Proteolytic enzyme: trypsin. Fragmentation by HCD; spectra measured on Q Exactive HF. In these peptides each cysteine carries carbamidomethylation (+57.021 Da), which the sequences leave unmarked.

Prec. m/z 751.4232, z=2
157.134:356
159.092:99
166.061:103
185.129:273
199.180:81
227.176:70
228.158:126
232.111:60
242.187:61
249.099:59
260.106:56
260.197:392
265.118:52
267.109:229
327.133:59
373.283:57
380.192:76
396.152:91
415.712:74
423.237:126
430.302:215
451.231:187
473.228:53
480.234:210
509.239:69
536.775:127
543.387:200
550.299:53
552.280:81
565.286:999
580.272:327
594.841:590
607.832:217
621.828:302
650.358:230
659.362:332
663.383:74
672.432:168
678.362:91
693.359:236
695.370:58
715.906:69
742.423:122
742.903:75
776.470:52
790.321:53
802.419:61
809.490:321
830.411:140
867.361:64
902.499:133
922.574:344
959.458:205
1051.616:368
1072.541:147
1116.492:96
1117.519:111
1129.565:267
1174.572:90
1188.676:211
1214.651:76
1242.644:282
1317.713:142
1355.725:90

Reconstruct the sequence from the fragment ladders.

The neutral mass is 1500.832 Da for the 2+ precursor at m/z 751.4232.

Reading the y ions from the C-terminus, with water plus a proton (19.018) as the start:
y2 260.197: +241.179 = a gap that may be K + L/I (this step gives no order)
y3 373.283: +113.086 = L/I
y4 430.302: +57.019 = G
y5 543.387: +113.085 = L/I
y6 672.432: +129.045 = E
y7 809.490: +137.058 = H
y8 922.574: +113.084 = L/I
y9 1051.616: +129.042 = E
y10 1188.676: +137.060 = H
y11 1317.713: +129.037 = E
MH+ exceeds the last y ion by 184.13, corresponding to a gap that may be A + L/I (this step gives no order)

The b ions, taken from the N-terminus, build up from a proton (1.007):
b2 185.129: +184.122 = a gap that may be A + L/I (this step gives no order)
b4 451.231: +266.102 = a gap that may be E + H (this step gives no order)
b5 580.272: +129.041 = E
b6 693.359: +113.087 = L/I
b7 830.411: +137.052 = H
b8 959.458: +129.047 = E
b9 1072.541: +113.083 = L/I
b10 1129.565: +57.024 = G
b11 1242.644: +113.079 = L/I
b12 1355.725: +113.081 = L/I
MH+ less water exceeds the last b ion by 128.10, corresponding to K

Reading, N- to C-terminus: <gap 184.122>EHELHELGLLK (unresolved stretches are given as masses). Mass does not tell L from I, so L stands for either.

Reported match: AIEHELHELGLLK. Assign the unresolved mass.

- AI: calculated 184.121, observed 184.122
Peptide mass: 1500.830 Da (calculated).

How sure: 0.99
Assigned peaks: 157.13 a2 | 185.13 b2 | 199.18 internal-LL-CO | 227.18 internal-LL | 242.19 y2-H2O | 249.10 internal-EH-H2O | 260.20 y2 | 267.11 internal-EH | 373.28 y3 | 380.19 internal-IEH | 396.15 internal-EHE | 415.71 b7 2+ | 423.24 a4 | 430.30 y4 | 451.23 b4 | 480.23 b8 2+ | 509.24 internal-IEHE | 536.78 b9 2+ | 543.39 y5 | 552.28 a5 | 565.29 b10 2+ | 580.27 b5 | 594.84 y10 2+ | 621.83 b11 2+ | 650.36 y11-H2O 2+ | 659.36 y11 2+ | 672.43 y6 | 693.36 b6 | 715.91 y12 2+ | 742.42 p-H2O 2+ | 742.90 p-NH3 2+ | 802.42 a7 | 809.49 y7 | 830.41 b7 | 922.57 y8 | 959.46 b8 | 1051.62 y9 | 1072.54 b9 | 1129.57 b10 | 1188.68 y10 | 1214.65 a11 | 1242.64 b11 | 1317.71 y11 | 1355.73 b12